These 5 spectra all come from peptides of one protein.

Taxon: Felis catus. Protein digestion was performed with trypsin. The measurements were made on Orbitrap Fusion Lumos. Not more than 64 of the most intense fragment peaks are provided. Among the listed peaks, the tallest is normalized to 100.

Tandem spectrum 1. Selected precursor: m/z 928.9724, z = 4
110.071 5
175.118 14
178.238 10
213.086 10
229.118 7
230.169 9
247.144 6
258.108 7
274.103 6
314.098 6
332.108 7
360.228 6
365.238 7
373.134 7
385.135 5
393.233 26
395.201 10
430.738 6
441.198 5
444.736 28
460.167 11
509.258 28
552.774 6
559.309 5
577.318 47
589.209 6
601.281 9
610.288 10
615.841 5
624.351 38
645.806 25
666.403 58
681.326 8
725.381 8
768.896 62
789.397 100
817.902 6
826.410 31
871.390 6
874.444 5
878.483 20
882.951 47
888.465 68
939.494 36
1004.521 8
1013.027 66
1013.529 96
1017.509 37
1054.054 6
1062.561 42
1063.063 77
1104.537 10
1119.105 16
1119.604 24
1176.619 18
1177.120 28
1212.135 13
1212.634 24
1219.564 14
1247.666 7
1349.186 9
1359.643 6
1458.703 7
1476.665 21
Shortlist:
1. [TMT6plex]-YPSPDVESDAADIVFLIDSSDNVRPDGIAHIR	high
Fragment ions: y1 at 175.118, y6 at 666.403, y8 at 878.483, y11^2 at 624.351, y13^2 at 725.381, y14^2 at 768.896, y15^2 at 826.410, y16^2 at 882.951, y17^2 at 939.494, y18^2 at 1013.027, y19^2 at 1062.561, y20^2 at 1119.105, y21^2 at 1176.619, y22^2 at 1212.135, b1 at 393.233, b3 at 577.318, b5 at 789.397, b6 at 888.465, b7 at 1017.509, b8 at 1104.537, b9 at 1219.564, b12 at 1476.665, y8-H2O^2 at 430.738, y11-NH3^2 at 615.841, y15-NH3^2 at 817.902, y16-NH3^2 at 874.444, y18-NH3^2 at 1004.521, y19-NH3^2 at 1054.054, b3-H2O at 559.309, a1 at 365.238, int. PD at 213.086, int. VE at 229.118, int. VF at 247.144, int. DAA at 258.108, int. SDA at 274.103, int. ESD-H2O at 314.098, int. ESD at 332.108, int. IVF at 360.228, int. DAAD at 373.134, int. PDVE at 441.198, Imm-H at 110.071, tag ion at 230.169, y18^2 M+1 at 1013.529, y19^2 M+1 at 1063.063, y20^2 M+1 at 1119.604, y21^2 M+1 at 1177.120, y22^2 M+1 at 1212.634

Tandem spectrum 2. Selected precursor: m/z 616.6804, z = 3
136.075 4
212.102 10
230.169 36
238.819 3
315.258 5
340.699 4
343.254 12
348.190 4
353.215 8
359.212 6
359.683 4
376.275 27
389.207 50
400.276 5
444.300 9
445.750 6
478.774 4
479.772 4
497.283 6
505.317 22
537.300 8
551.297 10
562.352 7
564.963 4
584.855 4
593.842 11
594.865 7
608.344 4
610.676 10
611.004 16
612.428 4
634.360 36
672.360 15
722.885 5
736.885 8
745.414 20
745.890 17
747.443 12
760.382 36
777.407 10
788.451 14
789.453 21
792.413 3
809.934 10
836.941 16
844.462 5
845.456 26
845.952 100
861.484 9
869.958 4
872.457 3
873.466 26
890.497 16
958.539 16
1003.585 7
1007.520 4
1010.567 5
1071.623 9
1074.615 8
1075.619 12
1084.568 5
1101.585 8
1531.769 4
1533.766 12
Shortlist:
1. [TMT6plex]-EFRDLPNIEEK[TMT6plex]	high
Fragment ions: y1 at 376.275, y2 at 505.317, y3 at 634.360, y4 at 747.443, y5 at 861.484, y6 at 958.539, y6^2 at 479.772, y7 at 1071.623, y10^2 at 745.414, b1 at 359.212, b4 at 777.407, b4^2 at 389.207, b5 at 890.497, b5^2 at 445.750, b7 at 1101.585, b7^2 at 551.297, b9^2 at 672.360, b10^2 at 736.885, y5-NH3 at 844.462, b4-NH3 at 760.382, b5-NH3 at 873.466, b7-NH3 at 1084.568, precursor-H2O^3 at 610.676, precursor-NH3^3 at 611.004, int. PN at 212.102, tag ion at 230.169

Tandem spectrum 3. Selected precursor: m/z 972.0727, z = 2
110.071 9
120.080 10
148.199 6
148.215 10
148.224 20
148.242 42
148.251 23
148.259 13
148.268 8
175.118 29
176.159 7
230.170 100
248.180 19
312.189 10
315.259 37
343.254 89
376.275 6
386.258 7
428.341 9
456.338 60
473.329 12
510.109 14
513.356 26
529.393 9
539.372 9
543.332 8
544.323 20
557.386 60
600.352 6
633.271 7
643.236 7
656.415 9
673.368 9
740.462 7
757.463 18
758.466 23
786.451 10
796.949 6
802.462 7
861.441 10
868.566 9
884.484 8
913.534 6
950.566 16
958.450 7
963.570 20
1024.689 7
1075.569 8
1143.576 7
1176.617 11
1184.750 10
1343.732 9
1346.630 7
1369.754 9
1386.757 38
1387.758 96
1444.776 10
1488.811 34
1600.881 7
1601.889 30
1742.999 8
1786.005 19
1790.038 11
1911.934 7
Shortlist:
1. [TMT6plex]-LLTPITTLTSEQIQR	high
Fragment ions: y1 at 175.118, y4 at 544.323, y5 at 673.368, y7 at 861.441, y9 at 1075.569, y10 at 1176.617, y12 at 1386.757, y14 at 1600.881, b1 at 343.254, b2 at 456.338, b3 at 557.386, b6 at 868.566, b3-H2O at 539.372, a1 at 315.259, a2 at 428.341, a3 at 529.393, precursor-NH3^2 at 963.570, int. LTP at 312.189, tag ion at 230.170

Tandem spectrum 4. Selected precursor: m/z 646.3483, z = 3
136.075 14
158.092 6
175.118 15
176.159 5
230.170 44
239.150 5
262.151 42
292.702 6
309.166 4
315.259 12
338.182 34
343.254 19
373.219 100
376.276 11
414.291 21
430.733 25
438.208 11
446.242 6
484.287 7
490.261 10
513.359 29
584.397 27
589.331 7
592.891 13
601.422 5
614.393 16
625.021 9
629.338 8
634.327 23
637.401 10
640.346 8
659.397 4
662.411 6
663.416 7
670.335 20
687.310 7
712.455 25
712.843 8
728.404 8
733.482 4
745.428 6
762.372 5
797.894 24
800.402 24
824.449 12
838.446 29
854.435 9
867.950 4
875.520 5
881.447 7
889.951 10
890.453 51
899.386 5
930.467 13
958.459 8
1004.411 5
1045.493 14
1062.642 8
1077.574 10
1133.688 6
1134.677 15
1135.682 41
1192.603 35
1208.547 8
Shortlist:
1. [TMT6plex]-IAVAQYSDDVRVESR	high
Fragment ions: y1 at 175.118, y2 at 262.151, y4 at 490.261, y6 at 745.428, y6^2 at 373.219, y7^2 at 430.733, y12^2 at 712.843, y13^2 at 762.372, y14^2 at 797.894, b1 at 343.254, b2 at 414.291, b3 at 513.359, b4 at 584.397, b5 at 712.455, b6 at 875.520, b8 at 1077.574, b9 at 1192.603, b13^2 at 838.446, y1-NH3 at 158.092, y5-NH3 at 629.338, y6-NH3 at 728.404, y8-NH3 at 958.459, y9-NH3 at 1045.493, y10-NH3 at 1208.547, a1 at 315.259, precursor-H2O^3 at 640.346, int. VRVE at 484.287, Imm-Y at 136.075, tag ion at 230.170

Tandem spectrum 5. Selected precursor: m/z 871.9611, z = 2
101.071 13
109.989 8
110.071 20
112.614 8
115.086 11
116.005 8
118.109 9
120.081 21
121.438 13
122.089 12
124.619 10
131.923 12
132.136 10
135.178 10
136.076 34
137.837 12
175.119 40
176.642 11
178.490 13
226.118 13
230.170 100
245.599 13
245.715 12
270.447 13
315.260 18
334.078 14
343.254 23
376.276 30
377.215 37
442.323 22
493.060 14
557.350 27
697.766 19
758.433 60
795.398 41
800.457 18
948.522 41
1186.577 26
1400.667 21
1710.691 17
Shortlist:
1. [TMT6plex]-LVDYLDVGFDTTR	high
Fragment ions: y1 at 175.119, y3 at 377.215, y7 at 795.398, y10 at 1186.577, y12 at 1400.667, b1 at 343.254, b2 at 442.323, b3 at 557.350, b6 at 948.522, a1 at 315.260, Imm-F at 120.081, Imm-Y at 136.076, tag ion at 230.170

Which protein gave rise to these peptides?
Collagen type VI alpha 3 chain (COL6A3, A0ABI7X184).